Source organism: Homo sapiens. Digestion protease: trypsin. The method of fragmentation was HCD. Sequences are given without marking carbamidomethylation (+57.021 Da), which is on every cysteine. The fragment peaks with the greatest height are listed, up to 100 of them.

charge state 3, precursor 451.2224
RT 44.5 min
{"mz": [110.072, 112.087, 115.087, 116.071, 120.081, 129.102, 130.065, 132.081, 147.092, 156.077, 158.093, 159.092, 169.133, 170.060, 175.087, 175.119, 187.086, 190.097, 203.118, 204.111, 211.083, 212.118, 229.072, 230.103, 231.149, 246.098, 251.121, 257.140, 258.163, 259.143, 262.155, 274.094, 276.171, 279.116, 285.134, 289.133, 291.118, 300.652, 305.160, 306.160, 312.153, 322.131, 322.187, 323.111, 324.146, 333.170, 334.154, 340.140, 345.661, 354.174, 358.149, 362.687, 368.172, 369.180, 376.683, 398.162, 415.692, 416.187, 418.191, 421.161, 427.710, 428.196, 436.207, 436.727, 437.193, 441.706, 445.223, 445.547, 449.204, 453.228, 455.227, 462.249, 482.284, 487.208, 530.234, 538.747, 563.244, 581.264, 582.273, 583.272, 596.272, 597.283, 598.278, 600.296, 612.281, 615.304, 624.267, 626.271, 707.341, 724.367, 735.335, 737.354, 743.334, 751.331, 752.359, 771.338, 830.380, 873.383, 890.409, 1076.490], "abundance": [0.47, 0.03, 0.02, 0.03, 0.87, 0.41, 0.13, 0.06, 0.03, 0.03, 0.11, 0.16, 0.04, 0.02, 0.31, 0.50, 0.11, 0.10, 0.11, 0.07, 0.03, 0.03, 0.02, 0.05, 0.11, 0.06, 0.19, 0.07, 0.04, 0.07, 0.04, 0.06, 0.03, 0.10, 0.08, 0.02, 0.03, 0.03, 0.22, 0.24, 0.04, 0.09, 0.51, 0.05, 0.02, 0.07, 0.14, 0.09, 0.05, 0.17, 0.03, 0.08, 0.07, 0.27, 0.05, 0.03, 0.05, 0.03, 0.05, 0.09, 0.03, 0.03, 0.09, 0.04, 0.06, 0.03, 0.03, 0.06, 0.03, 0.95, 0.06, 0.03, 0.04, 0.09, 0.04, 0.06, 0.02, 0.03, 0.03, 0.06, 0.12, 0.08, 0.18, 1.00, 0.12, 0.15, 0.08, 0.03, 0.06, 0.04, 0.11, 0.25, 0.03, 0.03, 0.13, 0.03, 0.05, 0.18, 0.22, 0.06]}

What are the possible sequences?
KFWH[Oxidation]HFMFR, probability 98%

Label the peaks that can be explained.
{"600.296": "y4", "453.228": "y3", "120.081": "immonium F", "322.187": "y2", "175.119": "y1", "110.072": "immonium H", "369.180": "y5^2", "737.354": "y5", "306.160": "int. FW-CO", "305.160": "y2-NH3", "890.409": "y6", "251.121": "int. FM-CO", "598.278": "b4-NH3", "873.383": "y6-NH3", "159.092": "immonium W", "615.304": "b4", "334.154": "int. FW", "752.359": "b5", "612.281": "y8^2", "735.335": "b5-NH3", "158.093": "y1-NH3", "279.116": "int. FM", "487.208": "int. FWH[Oxidation]", "340.140": "int. WH[Oxidation]", "285.134": "int. HF", "624.267": "int. FWH[Oxidation]H", "259.143": "b2-NH3", "257.140": "int. HF-CO", "368.172": "b5-NH3^2", "583.272": "y4-NH3", "1076.490": "y7", "437.193": "y6-NH3^2", "445.547": "precursor-NH3^3", "538.747": "y7^2", "376.683": "b5^2", "530.234": "y7-NH3^2", "724.367": "a5", "258.163": "b2-H2O", "112.087": "immonium R-NH3", "276.171": "b2", "300.652": "y4^2", "445.223": "precursor-H2O^3", "462.249": "b3", "441.706": "b6-NH3^2", "291.118": "int. H[Oxidation]H", "563.244": "int. HFMF"}